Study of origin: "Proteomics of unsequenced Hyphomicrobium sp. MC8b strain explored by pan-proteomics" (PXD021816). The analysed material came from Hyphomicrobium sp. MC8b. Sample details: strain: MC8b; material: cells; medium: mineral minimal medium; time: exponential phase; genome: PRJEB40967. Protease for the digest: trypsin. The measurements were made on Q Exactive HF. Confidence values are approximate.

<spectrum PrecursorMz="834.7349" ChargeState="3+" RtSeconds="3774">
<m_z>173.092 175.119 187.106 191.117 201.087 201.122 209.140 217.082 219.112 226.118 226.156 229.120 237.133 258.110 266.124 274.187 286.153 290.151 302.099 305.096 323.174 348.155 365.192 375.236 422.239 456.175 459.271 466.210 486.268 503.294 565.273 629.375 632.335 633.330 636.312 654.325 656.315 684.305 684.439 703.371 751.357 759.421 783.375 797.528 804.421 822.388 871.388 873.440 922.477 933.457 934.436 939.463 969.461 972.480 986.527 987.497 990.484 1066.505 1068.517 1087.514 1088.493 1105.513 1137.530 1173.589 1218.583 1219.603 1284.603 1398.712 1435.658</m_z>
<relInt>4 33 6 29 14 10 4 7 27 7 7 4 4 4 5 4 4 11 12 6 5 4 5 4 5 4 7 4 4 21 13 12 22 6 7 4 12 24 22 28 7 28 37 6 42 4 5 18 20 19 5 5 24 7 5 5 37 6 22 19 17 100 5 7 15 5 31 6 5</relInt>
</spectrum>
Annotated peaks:
- int(TA), 173.092
- y1, 175.119
- a2, 191.117
- int(AE), 201.087
- int(VT), 201.122
- int(HV-28), 209.140
- int(TD), 217.082
- b2, 219.112
- int(DI), 229.120
- int(HV), 237.133
- int(AEG), 258.110
- int(GAH), 266.124
- y2, 274.187
- int(VW), 286.153
- b3, 290.151
- int(GAHV), 365.192
- y3, 375.236
- y4-18, 486.268
- y5, 633.330
- a7, 656.315
- b7, 684.305
- b8, 783.375
- y8, 934.436
- b9, 969.461
- b10, 1068.517
- y10-18, 1087.514
- y10-17, 1088.493
- y10, 1105.513
- y11, 1218.583
- b12, 1284.603
Best match: FAAEGAHVWVTDINGETAEETVR
Confidence: 0.99
Chemical formula: C109H164N30O38
Monoisotopic mass: 2501.1823 Da
Intensity explained: 53%
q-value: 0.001